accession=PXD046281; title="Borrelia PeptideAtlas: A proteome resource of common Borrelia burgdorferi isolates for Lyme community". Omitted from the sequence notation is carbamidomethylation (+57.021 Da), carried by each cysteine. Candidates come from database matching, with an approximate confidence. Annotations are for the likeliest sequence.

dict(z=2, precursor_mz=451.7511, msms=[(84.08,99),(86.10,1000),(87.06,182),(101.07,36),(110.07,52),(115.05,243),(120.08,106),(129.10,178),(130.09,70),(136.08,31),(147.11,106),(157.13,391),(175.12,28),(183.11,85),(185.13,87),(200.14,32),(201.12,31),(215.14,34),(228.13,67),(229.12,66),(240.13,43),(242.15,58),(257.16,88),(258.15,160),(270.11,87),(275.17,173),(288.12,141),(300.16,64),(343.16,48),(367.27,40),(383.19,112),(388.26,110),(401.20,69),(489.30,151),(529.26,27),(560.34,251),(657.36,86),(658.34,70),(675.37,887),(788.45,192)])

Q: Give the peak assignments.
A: [(147.11, "y1"), (489.30, "y4"), (560.34, "y5"), (675.37, "y6"), (788.45, "y7"), (228.13, "b2"), (343.16, "b3"), (129.10, "y1-18"), (130.09, "y1-17"), (658.34, "y6-17"), (87.06, "a1"), (200.14, "a2"), (201.12, "internal IN[Deamidated]-28"), (229.12, "internal IN[Deamidated]"), (300.16, "internal IN[Deamidated]A"), (84.08, "immonium K-17"), (86.10, "immonium L/I")]

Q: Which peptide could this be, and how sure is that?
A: NIN[Deamidated]AKVN[Deamidated]K
Conf.: 99%

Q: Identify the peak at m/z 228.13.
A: The signal at m/z 228.13 is annotated b2: the first 2 residues (NI), charge 1+.